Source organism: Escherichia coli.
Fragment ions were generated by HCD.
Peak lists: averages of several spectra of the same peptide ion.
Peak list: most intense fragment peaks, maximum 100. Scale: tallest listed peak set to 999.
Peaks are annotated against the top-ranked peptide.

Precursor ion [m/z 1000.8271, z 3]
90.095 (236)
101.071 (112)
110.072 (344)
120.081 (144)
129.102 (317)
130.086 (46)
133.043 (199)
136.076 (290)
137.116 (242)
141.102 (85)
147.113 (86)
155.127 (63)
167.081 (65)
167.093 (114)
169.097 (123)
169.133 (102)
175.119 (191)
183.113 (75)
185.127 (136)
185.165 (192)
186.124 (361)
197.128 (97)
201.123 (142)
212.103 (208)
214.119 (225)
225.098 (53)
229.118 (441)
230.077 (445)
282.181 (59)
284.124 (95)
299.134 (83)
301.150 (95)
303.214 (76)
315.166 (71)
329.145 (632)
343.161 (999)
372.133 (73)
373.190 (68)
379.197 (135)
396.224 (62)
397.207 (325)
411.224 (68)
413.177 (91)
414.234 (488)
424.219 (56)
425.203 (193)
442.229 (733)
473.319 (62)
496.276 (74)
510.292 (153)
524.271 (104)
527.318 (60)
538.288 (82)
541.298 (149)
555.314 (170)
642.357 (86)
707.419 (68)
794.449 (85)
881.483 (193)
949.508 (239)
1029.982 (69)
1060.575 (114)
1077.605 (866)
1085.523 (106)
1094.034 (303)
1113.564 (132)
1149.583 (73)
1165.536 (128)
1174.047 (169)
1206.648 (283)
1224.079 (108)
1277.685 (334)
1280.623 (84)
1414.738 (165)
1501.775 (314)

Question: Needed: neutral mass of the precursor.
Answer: The calculation (m/z − 1.00728) × 3 returns 2999.459 Da.

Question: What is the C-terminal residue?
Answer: Lysine (K)

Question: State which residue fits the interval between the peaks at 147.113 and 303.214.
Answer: The match is arginine (R): gap 156.101, residue mass 156.101.

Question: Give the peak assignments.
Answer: 147.113 (y1); 303.214 (y2); 473.319 (y4); 707.419 (y6); 794.449 (y7); 881.483 (y8); 1077.605 (y10); 1206.648 (y11); 1277.685 (y12); 1414.738 (y13); 1501.775 (y14); 1094.034 (y20++); 1174.047 (y21++); 229.118 (b2); 343.161 (b3); 442.229 (b4); 555.314 (b5); 129.102 (y1-H2O); 130.086 (y1-NH3); 1060.575 (y10-NH3); 1085.523 (y20-NH3++); 1165.536 (y21-NH3++); 424.219 (b4-H2O); 425.203 (b4-NH3); 538.288 (b5-NH3); 201.123 (a2); 315.166 (a3); 414.234 (a4); 527.318 (a5); 169.133 (internal-PV-CO); 186.124 (internal-NV-CO); 197.128 (internal-PV); 212.103 (internal-PN); 214.119 (internal-NV); 225.098 (internal-SH); 230.077 (internal-DN); 299.134 (internal-PNS); 329.145 (internal-DNV); 372.133 (internal-C[Carbamidomethyl]PN); 373.190 (internal-LVC[Carbamidomethyl]); 397.207 (internal-AEPV); 413.177 (internal-PNSN); 110.072 (immonium H); 120.081 (immonium F); 133.043 (immonium C(cam))

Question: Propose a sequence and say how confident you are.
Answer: IDNVLVC[Carbamidomethyl]PNSNC[Carbamidomethyl]ISHAEPVSSSFAVRK (prob. 99%)

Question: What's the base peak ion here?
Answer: Ion: b3. m/z: 343.161. Corresponds to the first 3 residues (IDN), charge 1+.

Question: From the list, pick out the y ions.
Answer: y1, y2, y4, y6, y7, y8, y10, y11, y12, y13, y14, y20 and y21.

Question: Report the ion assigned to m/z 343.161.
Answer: m/z 343.161, ion b3, the first 3 residues (IDN), charge 1+.

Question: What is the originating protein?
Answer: Aspartate carbamoyltransferase regulatory chain (pyrI, P0A7F3), residues 103 to 129.